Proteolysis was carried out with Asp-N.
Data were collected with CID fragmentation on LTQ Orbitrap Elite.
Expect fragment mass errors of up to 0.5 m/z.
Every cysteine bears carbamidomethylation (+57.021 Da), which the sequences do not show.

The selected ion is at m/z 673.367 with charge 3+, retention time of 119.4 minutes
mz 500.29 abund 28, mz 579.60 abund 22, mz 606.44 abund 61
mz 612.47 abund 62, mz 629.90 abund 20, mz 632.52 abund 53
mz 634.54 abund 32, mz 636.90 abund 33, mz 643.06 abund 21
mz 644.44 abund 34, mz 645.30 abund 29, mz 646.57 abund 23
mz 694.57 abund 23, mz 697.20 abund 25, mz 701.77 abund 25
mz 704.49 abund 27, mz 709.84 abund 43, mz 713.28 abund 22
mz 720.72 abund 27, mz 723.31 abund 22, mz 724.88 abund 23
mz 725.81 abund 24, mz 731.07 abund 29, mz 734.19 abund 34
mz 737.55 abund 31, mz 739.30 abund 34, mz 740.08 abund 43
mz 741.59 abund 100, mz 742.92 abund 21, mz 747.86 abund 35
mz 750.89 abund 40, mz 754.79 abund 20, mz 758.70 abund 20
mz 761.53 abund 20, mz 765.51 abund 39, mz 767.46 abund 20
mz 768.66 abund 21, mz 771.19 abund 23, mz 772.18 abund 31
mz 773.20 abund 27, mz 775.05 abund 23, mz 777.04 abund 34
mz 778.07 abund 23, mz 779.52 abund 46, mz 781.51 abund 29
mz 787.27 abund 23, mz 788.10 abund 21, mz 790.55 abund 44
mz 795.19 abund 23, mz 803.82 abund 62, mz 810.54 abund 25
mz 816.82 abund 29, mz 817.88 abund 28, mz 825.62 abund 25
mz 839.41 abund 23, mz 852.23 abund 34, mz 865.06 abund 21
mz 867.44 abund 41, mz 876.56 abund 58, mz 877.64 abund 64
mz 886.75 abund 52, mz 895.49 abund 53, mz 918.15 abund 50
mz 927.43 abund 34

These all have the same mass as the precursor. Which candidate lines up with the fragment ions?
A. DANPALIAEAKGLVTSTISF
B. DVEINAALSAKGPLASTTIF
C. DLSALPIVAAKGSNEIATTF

Answer: C
Count of matched b and y ions: 7 for A, 5 for B and 11 for C.

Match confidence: 99%
Matched peaks: b5+ 500.29 | b13++ 612.47 | b15++ 734.19 | b16++ 790.55 | y7+ 795.19 | y17++ 852.23 | b18++ 876.56 | y18++ 895.49